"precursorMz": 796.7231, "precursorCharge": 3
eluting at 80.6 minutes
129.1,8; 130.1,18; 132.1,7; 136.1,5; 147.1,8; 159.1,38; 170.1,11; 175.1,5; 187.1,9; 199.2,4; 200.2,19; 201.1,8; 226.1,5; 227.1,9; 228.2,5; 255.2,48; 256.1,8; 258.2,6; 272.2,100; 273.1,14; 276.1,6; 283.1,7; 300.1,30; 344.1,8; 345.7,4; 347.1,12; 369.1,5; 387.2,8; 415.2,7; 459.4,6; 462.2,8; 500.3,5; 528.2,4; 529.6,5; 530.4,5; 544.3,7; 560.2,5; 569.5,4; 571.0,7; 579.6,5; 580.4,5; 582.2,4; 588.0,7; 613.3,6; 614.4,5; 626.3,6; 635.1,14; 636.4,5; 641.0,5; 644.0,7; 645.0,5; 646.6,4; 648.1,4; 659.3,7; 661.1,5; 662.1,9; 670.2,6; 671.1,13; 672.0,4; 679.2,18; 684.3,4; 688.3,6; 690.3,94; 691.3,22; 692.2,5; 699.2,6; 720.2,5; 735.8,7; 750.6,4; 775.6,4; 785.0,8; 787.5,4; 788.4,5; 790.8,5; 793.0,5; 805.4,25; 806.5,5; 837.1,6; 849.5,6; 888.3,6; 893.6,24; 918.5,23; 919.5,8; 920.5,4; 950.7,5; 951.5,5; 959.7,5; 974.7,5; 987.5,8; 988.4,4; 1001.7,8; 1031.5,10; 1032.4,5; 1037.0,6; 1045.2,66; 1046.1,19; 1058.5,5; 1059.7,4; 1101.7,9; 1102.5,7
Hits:
1. WLSTDLRDGNQALIDPMDAEK [0.99]
Mods: none
Molecular formula: C102H162N28O36S
Precursor mass error: +2.0 ppm
Share of listed intensity explained: 52%
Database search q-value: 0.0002
Precursor neutral mass: 2387.147 Da
Peak assignments:
272.2 → a2
690.3 → y6
1045.2 → y19++
159.1 → immonium W
300.1 → b2
805.4 → y7
893.6 → y16++
918.5 → y8
691.3 → y6 iso1
679.2 → b12++
130.1 → y1-NH3
347.1 → y3
1031.5 → y9
1101.7 → y20++
462.2 → y4
987.5 → b8
919.5 → y8 iso1
387.2 → b3
147.1 → y1
129.1 → y1-H2O
258.2 → y2-H2O
276.1 → y2
806.5 → y7 iso1
1032.4 → y9 iso1
988.4 → b8 iso1

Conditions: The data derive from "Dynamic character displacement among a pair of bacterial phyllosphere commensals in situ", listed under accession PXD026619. Species listed for the study: Rhizobium sp. Leaf68 and Sphingomonas sp. Leaf257. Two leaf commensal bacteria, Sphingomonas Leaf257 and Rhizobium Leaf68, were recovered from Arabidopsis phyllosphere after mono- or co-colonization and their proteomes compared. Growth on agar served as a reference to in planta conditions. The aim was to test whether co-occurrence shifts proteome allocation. For digestion, trypsin was used. MS2 spectra: HCD, acquired on Orbitrap Fusion. The fragment scans are low resolution (about ±0.5 m/z).